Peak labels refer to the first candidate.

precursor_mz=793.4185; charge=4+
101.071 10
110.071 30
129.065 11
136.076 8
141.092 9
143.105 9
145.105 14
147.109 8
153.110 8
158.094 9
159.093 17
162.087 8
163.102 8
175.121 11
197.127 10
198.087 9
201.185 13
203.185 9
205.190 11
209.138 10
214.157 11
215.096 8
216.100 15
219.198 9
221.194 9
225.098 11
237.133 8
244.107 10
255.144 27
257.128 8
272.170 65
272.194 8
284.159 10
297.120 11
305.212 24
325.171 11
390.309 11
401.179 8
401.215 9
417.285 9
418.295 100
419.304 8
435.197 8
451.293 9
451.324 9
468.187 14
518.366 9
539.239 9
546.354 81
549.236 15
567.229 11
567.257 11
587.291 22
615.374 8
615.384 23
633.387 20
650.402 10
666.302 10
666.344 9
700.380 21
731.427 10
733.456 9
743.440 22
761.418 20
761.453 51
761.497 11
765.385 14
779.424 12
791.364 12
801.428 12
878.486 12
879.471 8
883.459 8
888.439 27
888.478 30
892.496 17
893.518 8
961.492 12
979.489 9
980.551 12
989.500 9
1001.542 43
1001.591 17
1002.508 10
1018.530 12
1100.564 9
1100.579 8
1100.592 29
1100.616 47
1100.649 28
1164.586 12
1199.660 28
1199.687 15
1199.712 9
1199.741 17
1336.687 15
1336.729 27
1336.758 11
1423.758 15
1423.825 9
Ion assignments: 101.07 -> imm(Q), 110.07 -> imm(H), 158.09 -> y1-NH3, 159.09 -> imm(W), 175.12 -> y1, 198.09 -> internal QS-H2O, 209.14 -> internal HV-CO, 216.10 -> internal QS, 225.10 -> internal SH, 237.13 -> internal HV, 255.14 -> y2-NH3, 272.17 -> y2, 305.21 -> whole tag, 390.31 -> a1, 401.18 -> internal SGQQ, 401.22 -> y3, 418.30 -> b1, 468.19 -> internal DQSH, 518.37 -> a2, 546.35 -> b2, 587.29 -> y4, 615.37 -> b3-H2O, 633.39 -> b3, 700.38 -> y5, 733.46 -> a4, 743.44 -> b4-H2O, 761.45 -> b4, 801.43 -> y6, 883.46 -> y15(2+), 892.50 -> b5, 961.49 -> b6-H2O, 1001.54 -> y8, 1018.53 -> b7-H2O, 1100.62 -> y9, 1164.59 -> b8, 1199.69 -> y10, 1336.73 -> y11, 1423.76 -> y12
Leading candidate: [iTRAQ8plex]-LQSQMSGQQLVDQSHVVLSTLWEPR, probability 0.99
Mods: an iTRAQ 8-plex tag on the N-terminus
Mass error: -1.5 ppm
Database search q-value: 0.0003
Measured neutral mass: 3169.645 Da
Residues whose order the peaks leave open: S6-Q8, Q9-L10, V11-Q13, L18-S19

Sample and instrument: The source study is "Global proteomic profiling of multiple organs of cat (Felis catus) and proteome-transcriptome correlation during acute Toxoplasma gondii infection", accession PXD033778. Origin (species): Felis catus. Sample details: time: 7 days post-infection. Peptides were generated by digestion with trypsin. The instrument was TripleTOF 5600.